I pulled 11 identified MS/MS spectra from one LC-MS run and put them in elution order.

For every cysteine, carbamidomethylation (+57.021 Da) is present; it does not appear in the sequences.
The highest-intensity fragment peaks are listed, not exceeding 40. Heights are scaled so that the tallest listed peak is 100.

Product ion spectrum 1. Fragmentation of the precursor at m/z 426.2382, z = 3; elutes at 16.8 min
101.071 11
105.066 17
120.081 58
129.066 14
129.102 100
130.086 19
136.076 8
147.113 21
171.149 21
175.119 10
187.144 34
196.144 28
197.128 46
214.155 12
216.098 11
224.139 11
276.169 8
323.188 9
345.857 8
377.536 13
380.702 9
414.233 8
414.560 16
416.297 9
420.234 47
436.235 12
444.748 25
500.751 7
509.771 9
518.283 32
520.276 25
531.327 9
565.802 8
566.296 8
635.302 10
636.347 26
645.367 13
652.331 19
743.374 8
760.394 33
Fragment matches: 101.071 [a1] | 120.081 [F immonium] | 129.102 [y1-H2O] | 130.086 [y1-NH3] | 147.113 [y1] | 214.155 [a2] | 224.139 [b2-H2O] | 276.169 [internal FK] | 323.188 [y5 2+] | 345.857 [y8 3+] | 380.702 [y6 2+] | 416.297 [y3] | 420.234 [p-H2O 3+] | 436.235 [y7-NH3 2+] | 444.748 [y7 2+] | 500.751 [b8-NH3 2+] | 509.771 [y8-NH3 2+] | 518.283 [y8 2+] | 531.327 [y4] | 565.802 [b9 2+] | 645.367 [y5] | 743.374 [y6-NH3] | 760.394 [y6]
Peptide: QIFKDNDRLK (very high)
Error: -0.6 ppm
Bonds covered: 7 of 9
Protein match: 1-phosphatidylinositol 4,5-bisphosphate phosphodiesterase zeta-1 (PLCZ1, Q86YW0)
Neutral mass: 1275.693 Da

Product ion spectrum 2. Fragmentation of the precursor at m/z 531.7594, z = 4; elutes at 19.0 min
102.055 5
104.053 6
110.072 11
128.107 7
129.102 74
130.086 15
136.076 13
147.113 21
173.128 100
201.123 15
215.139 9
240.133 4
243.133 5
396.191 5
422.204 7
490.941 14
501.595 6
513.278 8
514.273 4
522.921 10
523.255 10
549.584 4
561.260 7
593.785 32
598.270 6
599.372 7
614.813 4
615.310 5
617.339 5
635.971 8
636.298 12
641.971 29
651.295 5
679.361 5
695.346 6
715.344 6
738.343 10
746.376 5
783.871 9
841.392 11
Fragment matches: 102.055 [E immonium] | 104.053 [M immonium] | 110.072 [H immonium] | 129.102 [y1-H2O] | 130.086 [y1-NH3] | 147.113 [y1] | 173.128 [a2] | 201.123 [b2] | 215.139 [internal LE-CO] | 243.133 [internal LE] | 396.191 [y10 3+] | 422.204 [y4] | 522.921 [y13 3+] | 523.255 [y13 3+ M+1] | 561.260 [y14 3+] | 593.785 [y10 2+] | 641.971 [y16 3+] | 651.295 [y11 2+] | 695.346 [b6] | 715.344 [y12 2+] | 783.871 [y13 2+] | 841.392 [y14 2+]
Peptide: SILEDHKDLRDNEHSGMK (high)
Error: +0.9 ppm
Bonds covered: 8 of 17
Protein match: Sperm-associated microtubule inner protein 4 (SPMIP4, Q8N865)
Neutral mass: 2123.008 Da

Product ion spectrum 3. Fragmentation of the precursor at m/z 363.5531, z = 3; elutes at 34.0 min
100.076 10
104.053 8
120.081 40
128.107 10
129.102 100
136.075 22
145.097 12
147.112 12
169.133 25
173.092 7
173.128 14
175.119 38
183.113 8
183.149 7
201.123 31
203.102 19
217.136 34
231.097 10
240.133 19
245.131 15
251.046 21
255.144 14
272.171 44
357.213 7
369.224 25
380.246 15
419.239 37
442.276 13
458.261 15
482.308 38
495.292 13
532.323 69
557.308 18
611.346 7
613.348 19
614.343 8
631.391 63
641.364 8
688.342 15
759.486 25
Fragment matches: 120.081 [F immonium] | 173.128 [a2] | 175.119 [y1] | 183.113 [b2-H2O] | 201.123 [b2] | 203.102 [internal TE-CO] | 231.097 [internal TE] | 255.144 [y2-NH3] | 272.171 [y2] | 357.213 [internal EKV] | 380.246 [y6 2+] | 419.239 [y3] | 458.261 [b4] | 495.292 [y8 2+] | 532.323 [y4] | 631.391 [y5] | 759.486 [y6]
Peptide: VTEKVIFPR (very high)
Error: -1.4 ppm
Bonds covered: 8 of 8
Protein match: Long-chain-fatty-acid--CoA ligase 6 (ACSL6, Q9UKU0)
Neutral mass: 1087.637 Da

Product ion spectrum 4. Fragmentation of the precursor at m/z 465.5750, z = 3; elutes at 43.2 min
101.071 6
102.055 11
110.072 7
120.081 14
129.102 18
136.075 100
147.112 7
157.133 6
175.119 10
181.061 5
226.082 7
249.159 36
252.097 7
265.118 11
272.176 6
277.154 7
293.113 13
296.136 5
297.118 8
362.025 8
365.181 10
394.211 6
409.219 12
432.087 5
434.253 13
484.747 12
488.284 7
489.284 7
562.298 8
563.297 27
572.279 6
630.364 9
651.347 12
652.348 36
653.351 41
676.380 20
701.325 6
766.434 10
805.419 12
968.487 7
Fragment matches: 101.071 [a1] | 102.055 [E immonium] | 129.102 [y1-H2O] | 136.075 [Y immonium] | 147.112 [y1] | 226.082 [b2-NH3] | 249.159 [internal LY-CO] | 265.118 [internal YE-CO] | 277.154 [internal LY] | 293.113 [internal YE] | 296.136 [b3-H2O] | 297.118 [b3-NH3] | 394.211 [y6-H2O 2+] | 409.219 [b4-H2O] | 434.253 [y3] | 484.747 [y7 2+] | 563.297 [y4] | 572.279 [b5-H2O] | 676.380 [y5] | 701.325 [b6-H2O] | 805.419 [y6] | 968.487 [y7]
Peptide: QNALYEIEMRK (very high)
Error: +0.6 ppm
Bonds covered: 6 of 10
Protein match: Cilia- and flagella- associated protein 210 (CFAP210, Q0VFZ6)
Neutral mass: 1393.703 Da

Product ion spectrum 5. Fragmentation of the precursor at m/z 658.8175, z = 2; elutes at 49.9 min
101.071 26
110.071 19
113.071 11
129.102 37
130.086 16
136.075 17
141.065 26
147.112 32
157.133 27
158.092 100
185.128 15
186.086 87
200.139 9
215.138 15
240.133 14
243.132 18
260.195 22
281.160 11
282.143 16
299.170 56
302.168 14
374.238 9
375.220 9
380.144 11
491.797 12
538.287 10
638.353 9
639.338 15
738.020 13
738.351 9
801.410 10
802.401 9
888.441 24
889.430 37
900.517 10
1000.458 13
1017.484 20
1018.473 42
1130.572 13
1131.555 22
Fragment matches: 129.102 [y1-H2O] | 130.086 [y1-NH3] | 136.075 [Y immonium] | 147.112 [y1] | 157.133 [internal AL-CO] | 158.092 [a2] | 185.128 [internal AL] | 186.086 [b2] | 215.138 [internal LE-CO] | 243.132 [internal LE] | 260.195 [y2] | 281.160 [b3-H2O] | 282.143 [b3-NH3] | 299.170 [b3] | 375.220 [y3] | 380.144 [internal ESY] | 538.287 [y4] | 639.338 [y5] | 802.401 [y6] | 889.430 [y7] | 1000.458 [y8-H2O] | 1018.473 [y8] | 1131.555 [y9]
Peptide: NALESYTYN[Deamidated]IK (high)
Error: -6.9 ppm
Bonds covered: 9 of 10
Protein match: Heat shock-related 70 kDa protein 2 (HSPA2, P54652)
Neutral mass: 1315.620 Da

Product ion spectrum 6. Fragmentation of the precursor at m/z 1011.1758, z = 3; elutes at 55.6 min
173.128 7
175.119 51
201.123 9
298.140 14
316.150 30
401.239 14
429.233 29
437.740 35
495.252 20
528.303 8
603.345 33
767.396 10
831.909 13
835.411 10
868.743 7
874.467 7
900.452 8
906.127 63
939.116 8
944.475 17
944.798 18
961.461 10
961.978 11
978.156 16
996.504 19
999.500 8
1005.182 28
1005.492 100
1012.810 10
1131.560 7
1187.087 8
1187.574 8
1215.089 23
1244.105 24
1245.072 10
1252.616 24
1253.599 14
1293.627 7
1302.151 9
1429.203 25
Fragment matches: 173.128 [a2] | 175.119 [y1] | 201.123 [b2] | 298.140 [b3-H2O] | 316.150 [b3] | 401.239 [a4] | 429.233 [b4] | 437.740 [y7 2+] | 495.252 [y8 2+] | 528.303 [b5] | 603.345 [y5] | 767.396 [y12 2+] | 831.909 [y13 2+] | 874.467 [y7] | 906.127 [y22 3+] | 978.156 [y24 3+] | 1005.492 [p-NH3 3+] | 1131.560 [y18 2+] | 1215.089 [b20 2+] | 1244.105 [y20-NH3 2+] | 1252.616 [y20 2+] | 1293.627 [y21-NH3 2+] | 1302.151 [y21 2+] | 1429.203 [b24 2+]
Peptide: VTDLVNQQQTLEEKMREDRDSLVER (high)
Error: +0.5 ppm
Bonds covered: 12 of 24
Protein match: Outer dense fiber protein 2 (ODF2, Q5BJF6)
Neutral mass: 3030.506 Da

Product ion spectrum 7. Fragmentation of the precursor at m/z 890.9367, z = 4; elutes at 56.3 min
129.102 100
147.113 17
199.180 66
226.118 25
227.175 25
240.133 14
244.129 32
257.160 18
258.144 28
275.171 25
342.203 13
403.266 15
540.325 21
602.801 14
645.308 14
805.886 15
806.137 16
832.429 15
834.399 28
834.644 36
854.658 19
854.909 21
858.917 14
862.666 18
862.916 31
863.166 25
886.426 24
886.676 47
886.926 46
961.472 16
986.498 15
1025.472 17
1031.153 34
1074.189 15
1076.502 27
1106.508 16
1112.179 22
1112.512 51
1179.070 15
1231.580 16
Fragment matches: 129.102 [y1-H2O] | 147.113 [y1] | 199.180 [a2] | 227.175 [b2] | 244.129 [internal DK] | 257.160 [y2-H2O] | 258.144 [y2-NH3] | 275.171 [y2] | 342.203 [b3] | 403.266 [y3] | 540.325 [y4] | 602.801 [y9 2+] | 645.308 [y15 3+] | 832.429 [y6] | 834.399 [y26 4+] | 834.644 [y26 4+ M+1] | 862.666 [y27 4+] | 862.916 [y27 4+ M+1] | 863.166 [y27 4+ M+2] | 886.426 [p-H2O 4+] | 886.676 [p-NH3 4+] | 886.926 [p-NH3 4+ M+1] | 961.472 [y7] | 986.498 [b8] | 1031.153 [y24 3+] | 1076.502 [y8] | 1112.179 [y26 3+] | 1112.512 [y26 3+ M+1] | 1179.070 [b19 2+] | 1231.580 [y19 2+]
Peptide: ILDKCQEVINWLDRNQMAEKDEYEHKQK (very high)
Error: -0.3 ppm
Bonds covered: 15 of 27
Protein match: Heat shock-related 70 kDa protein 2 (HSPA2, P54652)
Neutral mass: 3559.718 Da

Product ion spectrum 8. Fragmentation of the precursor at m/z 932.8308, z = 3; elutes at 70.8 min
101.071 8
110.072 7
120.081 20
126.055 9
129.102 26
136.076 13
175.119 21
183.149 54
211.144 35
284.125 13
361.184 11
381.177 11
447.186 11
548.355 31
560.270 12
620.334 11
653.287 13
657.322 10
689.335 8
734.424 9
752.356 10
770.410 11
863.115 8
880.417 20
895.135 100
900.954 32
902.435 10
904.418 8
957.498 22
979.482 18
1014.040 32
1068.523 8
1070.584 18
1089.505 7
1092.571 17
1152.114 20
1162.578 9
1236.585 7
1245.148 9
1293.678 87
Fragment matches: 110.072 [H immonium] | 120.081 [F immonium] | 136.076 [Y immonium] | 175.119 [y1] | 183.149 [a2] | 211.144 [b2] | 284.125 [internal PGE] | 381.177 [internal PPGE] | 447.186 [internal PGEY] | 548.355 [y4] | 560.270 [internal PGEYI] | 620.334 [y10 2+] | 657.322 [b6] | 734.424 [y6] | 770.410 [b7] | 895.135 [y23 3+] | 900.954 [y15 2+] | 957.498 [y16 2+] | 1014.040 [y17 2+] | 1070.584 [y18 2+] | 1152.114 [y19 2+] | 1245.148 [y21 2+] | 1293.678 [y22 2+]
Peptide: LPPGEYIIIPSTFEPHRDADFLLR (high)
Error: +2.1 ppm
Bonds covered: 12 of 23
Protein match: Calpain-11 (CAPN11, Q9UMQ6)
Neutral mass: 2795.471 Da

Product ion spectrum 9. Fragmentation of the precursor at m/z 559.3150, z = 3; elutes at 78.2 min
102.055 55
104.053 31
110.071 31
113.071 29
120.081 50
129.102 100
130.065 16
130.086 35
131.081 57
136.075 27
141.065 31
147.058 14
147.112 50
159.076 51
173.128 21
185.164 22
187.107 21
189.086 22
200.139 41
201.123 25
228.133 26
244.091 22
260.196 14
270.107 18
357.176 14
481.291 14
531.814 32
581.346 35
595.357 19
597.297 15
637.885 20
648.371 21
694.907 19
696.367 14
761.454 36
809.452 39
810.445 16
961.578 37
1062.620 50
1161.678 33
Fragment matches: 102.055 [E immonium] | 104.053 [M immonium] | 129.102 [y1-H2O] | 130.086 [y1-NH3] | 131.081 [a2] | 141.065 [b2-H2O] | 147.112 [y1] | 159.076 [b2] | 173.128 [internal VT-CO] | 189.086 [internal TS] | 200.139 [internal NI-CO] | 201.123 [internal VT] | 228.133 [internal NI] | 244.091 [internal EN] | 260.196 [y2] | 270.107 [b3-H2O] | 357.176 [internal ENI] | 481.291 [y8 2+] | 531.814 [y9 2+] | 581.346 [y10 2+] | 637.885 [y11 2+] | 648.371 [y5] | 694.907 [y12 2+] | 761.454 [y6] | 961.578 [y8] | 1062.620 [y9] | 1161.678 [y10]
Peptide: ASENIVTSILKEMLK (very high)
Error: +0.3 ppm
Bonds covered: 10 of 14
Protein match: Fibrous sheath-interacting protein 2 (FSIP2, Q5CZC0)
Neutral mass: 1674.923 Da

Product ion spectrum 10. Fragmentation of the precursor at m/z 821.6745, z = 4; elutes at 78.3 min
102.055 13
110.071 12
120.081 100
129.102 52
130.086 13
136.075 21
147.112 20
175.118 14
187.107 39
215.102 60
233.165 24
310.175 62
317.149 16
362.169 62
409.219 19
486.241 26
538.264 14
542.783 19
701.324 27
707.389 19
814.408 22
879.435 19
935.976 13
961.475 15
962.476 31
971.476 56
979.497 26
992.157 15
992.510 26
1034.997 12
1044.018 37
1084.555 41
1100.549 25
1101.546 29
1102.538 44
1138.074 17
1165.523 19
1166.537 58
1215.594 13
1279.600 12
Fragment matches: 102.055 [E immonium] | 120.081 [F immonium] | 129.102 [y1-H2O] | 130.086 [y1-NH3] | 136.075 [Y immonium] | 147.112 [y1] | 310.175 [y2] | 486.241 [b9 2+] | 542.783 [b10 2+] | 701.324 [y11 2+] | 879.435 [y14 2+] | 935.976 [y15 2+] | 971.476 [b9] | 979.497 [y16 2+] | 992.157 [b26 3+] | 992.510 [y8-H2O] | 1034.997 [y17-H2O 2+] | 1044.018 [y17 2+] | 1084.555 [b10] | 1100.549 [y18 2+]
Peptide: SSRLPLSDDLLESLLSRFEDSEKQIDYK (high)
Error: +2.1 ppm
Bonds covered: 9 of 27
Protein match: EF-hand domain-containing family member C2 (EFHC2, Q5JST6)
Neutral mass: 3282.669 Da

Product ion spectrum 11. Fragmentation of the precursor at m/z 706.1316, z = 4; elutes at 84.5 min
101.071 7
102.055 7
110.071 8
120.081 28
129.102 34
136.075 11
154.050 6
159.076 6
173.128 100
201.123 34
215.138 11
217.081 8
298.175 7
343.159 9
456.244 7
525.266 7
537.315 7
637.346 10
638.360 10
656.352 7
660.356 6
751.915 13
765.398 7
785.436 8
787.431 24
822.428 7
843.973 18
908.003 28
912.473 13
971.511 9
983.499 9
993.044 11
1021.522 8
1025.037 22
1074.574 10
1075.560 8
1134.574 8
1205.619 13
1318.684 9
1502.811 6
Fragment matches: 110.071 [H immonium] | 120.081 [F immonium] | 129.102 [y1-H2O] | 136.075 [Y immonium] | 159.076 [internal SA] | 173.128 [a2] | 201.123 [b2] | 215.138 [internal TL] | 537.315 [y4] | 638.360 [y5] | 656.352 [b7-H2O] | 751.915 [y12 2+] | 785.436 [y6] | 787.431 [y13 2+] | 843.973 [y14 2+] | 908.003 [y16 2+] | 971.511 [y7] | 1025.037 [y18 2+] | 1074.574 [y19 2+] | 1134.574 [y8] | 1205.619 [y9] | 1318.684 [y10] | 1502.811 [y12]
Peptide: SLSATTLVSM[Oxidation]GALAAILAYWFTHRPK (high)
Error: -0.8 ppm
Bonds covered: 14 of 25
Protein match: Long-chain-fatty-acid--CoA ligase 6 (ACSL6, Q9UKU0)
Neutral mass: 2820.497 Da

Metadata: The sample derives from Homo sapiens. enzyme=trypsin. Fragmentation technique: HCD.